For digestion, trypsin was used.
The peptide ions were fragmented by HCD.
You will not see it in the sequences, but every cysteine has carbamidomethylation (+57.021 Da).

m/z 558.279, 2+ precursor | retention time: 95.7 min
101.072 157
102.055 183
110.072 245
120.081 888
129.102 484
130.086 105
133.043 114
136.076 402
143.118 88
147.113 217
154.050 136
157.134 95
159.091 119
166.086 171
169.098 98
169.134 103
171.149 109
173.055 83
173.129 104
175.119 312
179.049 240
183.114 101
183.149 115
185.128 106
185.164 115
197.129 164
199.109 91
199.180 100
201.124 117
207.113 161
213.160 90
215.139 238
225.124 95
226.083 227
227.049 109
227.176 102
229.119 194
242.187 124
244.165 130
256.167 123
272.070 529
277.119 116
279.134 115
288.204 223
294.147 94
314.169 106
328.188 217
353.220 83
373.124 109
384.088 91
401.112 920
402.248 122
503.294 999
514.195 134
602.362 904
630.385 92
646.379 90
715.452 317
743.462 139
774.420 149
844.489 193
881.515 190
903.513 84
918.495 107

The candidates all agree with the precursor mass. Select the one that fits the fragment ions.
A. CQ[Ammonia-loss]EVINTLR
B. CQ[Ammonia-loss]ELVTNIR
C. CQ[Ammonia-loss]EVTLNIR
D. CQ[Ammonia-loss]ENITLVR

CQ[Ammonia-loss]ELVTNIR, listed as B.

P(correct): 90%
Labelled peaks: 503.294: y4; 401.112: b3; 602.362: y5; 272.070: b2; 715.452: y6; 175.119: y1; 288.204: y2; 844.489: y7; 102.055: imm. E; 514.195: b4; 402.248: y3; 133.043: a1; 384.088: b3-NH3